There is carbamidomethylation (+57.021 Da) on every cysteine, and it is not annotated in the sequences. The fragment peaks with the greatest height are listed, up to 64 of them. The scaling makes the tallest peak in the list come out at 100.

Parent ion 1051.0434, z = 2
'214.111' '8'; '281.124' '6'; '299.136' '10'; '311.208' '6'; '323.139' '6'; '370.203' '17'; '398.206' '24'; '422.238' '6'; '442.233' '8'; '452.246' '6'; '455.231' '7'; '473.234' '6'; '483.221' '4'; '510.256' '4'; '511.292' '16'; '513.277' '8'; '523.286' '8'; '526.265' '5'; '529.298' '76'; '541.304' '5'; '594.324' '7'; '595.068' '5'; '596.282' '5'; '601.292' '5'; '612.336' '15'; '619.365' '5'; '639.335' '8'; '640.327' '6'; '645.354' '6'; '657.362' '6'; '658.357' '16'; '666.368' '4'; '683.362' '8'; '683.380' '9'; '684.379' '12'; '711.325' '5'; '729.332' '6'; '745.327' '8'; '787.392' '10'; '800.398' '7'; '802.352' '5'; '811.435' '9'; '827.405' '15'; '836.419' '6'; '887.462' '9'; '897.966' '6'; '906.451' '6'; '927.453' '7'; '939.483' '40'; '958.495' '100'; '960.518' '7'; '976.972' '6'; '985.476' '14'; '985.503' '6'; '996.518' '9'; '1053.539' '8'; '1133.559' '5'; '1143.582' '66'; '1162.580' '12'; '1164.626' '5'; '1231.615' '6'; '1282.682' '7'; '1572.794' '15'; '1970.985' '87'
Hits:
#1 GPITTAAAGAQGFPGFQPSNVL, probability 90%
Modified residues: none; Molecular formula: C95H145N25O29; Mass error: +3.9 ppm; Share of listed intensity explained: 55%; Bonds covered: 9 of 21; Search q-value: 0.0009; From protein: TonB-dependent outer membrane receptor (CCNA_01738, A0A0H3C848); Protein positions: 428-449; Protein's organism: Caulobacter vibrioides; Measured neutral mass: 2100.072 Da
Matched peaks:
'214.111' '8' = ?; '281.124' '6' = int PSN-H2O; '299.136' '10' = int PSN; '311.208' '6' = ?; '323.139' '6' = ?; '370.203' '17' = ?; '398.206' '24' = int PSNV; '422.238' '6' = ?; '442.233' '8' = ?; '452.246' '6' = b5-H2O+; '455.231' '7' = ?; '473.234' '6' = ?; '483.221' '4' = ?; '510.256' '4' = ?; '511.292' '16' = y5-H2O+; '513.277' '8' = ?; '523.286' '8' = b6-H2O+; '526.265' '5' = ?; '529.298' '76' = y5+; '541.304' '5' = b6+; '594.324' '7' = b7-H2O+; '595.068' '5' = ?; '596.282' '5' = ?; '601.292' '5' = ?; '612.336' '15' = b7+; '619.365' '5' = ?; '639.335' '8' = y6-H2O+; '640.327' '6' = y6-NH3+; '645.354' '6' = ?; '657.362' '6' = y6+; '658.357' '16' = ?; '666.368' '4' = ?; '683.362' '8' = ?; '683.380' '9' = b8+; '684.379' '12' = ?; '711.325' '5' = ?; '729.332' '6' = ?; '745.327' '8' = ?; '787.392' '10' = y7-NH3+; '800.398' '7' = ?; '802.352' '5' = ?; '811.435' '9' = b10+; '827.405' '15' = ?; '836.419' '6' = ?; '887.462' '9' = ?; '897.966' '6' = ?; '906.451' '6' = ?; '927.453' '7' = ?; '939.483' '40' = b11+; '958.495' '100' = y9+; '960.518' '7' = ?; '976.972' '6' = ?; '985.476' '14' = ?; '985.503' '6' = ?; '996.518' '9' = b12+; '1053.539' '8' = ?; '1133.559' '5' = ?; '1143.582' '66' = b13+; '1162.580' '12' = y11+; '1164.626' '5' = ?; '1231.615' '6' = ?; '1282.682' '7' = ?; '1572.794' '15' = b17+; '1970.985' '87' = ?

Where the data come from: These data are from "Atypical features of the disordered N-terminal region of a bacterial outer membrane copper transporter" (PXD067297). Sample origin: Caulobacter vibrioides NA1000. Recorded for this sample: strain: NA1000; medium: PYE. Proteolysis was carried out with trypsin. MS instrument: timsTOF Pro.